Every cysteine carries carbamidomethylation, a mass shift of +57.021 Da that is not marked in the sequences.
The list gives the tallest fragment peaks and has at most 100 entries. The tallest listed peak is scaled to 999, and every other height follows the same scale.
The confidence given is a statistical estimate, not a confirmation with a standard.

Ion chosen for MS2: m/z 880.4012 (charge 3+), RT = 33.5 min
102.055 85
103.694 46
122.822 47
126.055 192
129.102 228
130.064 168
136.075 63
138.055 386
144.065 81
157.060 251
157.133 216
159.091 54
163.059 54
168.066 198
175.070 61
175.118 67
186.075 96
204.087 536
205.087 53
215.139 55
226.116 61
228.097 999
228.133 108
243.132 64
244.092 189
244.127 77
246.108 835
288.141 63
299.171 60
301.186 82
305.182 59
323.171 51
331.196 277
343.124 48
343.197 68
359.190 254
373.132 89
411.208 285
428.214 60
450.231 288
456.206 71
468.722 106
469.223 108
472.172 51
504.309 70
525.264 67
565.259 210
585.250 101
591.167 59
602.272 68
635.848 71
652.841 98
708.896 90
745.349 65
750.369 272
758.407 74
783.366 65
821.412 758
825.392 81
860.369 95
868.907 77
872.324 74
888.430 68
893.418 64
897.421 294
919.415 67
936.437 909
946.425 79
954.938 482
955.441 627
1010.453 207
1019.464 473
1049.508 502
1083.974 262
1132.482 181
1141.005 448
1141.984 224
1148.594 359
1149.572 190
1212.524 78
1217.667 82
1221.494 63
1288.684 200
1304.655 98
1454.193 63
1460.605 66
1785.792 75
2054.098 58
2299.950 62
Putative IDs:
* SSAINEEDGSSEEGVVIN(+0.98)AGKDSTSR | very high
PTMs: deamidation on N18; Formula: C104H171N31O49; Calculated monoisotopic mass: 2638.1842 Da; Share of listed intensity explained: 69%; Bonds covered: 18 of 25; From protein: Protein MENT (MENT, Q9BUN1); Order not fixed by the main ion series: S11-E13, G14-V15, G20-K21, S23-S25
Peak assignments: 102.055: imm. E; 157.060: b2-H2O+; 175.070: b2+; 175.118: y1+; 228.097: b3-H2O+; 228.133: int. IN; 244.092: int. NE; 244.127: int. KD; 246.108: b3+; 299.171: int. AIN; 331.196: a4+; 359.190: b4+; 373.132: int. NEE; 411.208: y8++; 428.214: int. AINE; 450.231: y4+; 456.206: b5-NH3+; 468.722: y9++; 469.223: y9++ 13C; 525.264: y10++; 565.259: y5+; 585.250: b6-NH3+; 602.272: b6+; 652.841: y13++; 750.369: y7+; 821.412: y8+; 825.392: y16++; 868.907: y17++; 888.430: y18-H2O++; 897.421: y18++; 919.415: y9-NH3+; 936.437: y9+; 946.425: y19-NH3++; 954.938: y19++; 955.441: y19++ 13C; 1010.453: y20-H2O++; 1019.464: y20++; 1049.508: y10+; 1083.974: y21++; 1132.482: y22-NH3++; 1141.005: y22++; 1148.594: y11+; 1304.655: y13+

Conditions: The sample originates from Homo sapiens. Recorded for this sample: material: ejaculated spermatozoa. Cleaved with trypsin. Fragmentation technique: HCD.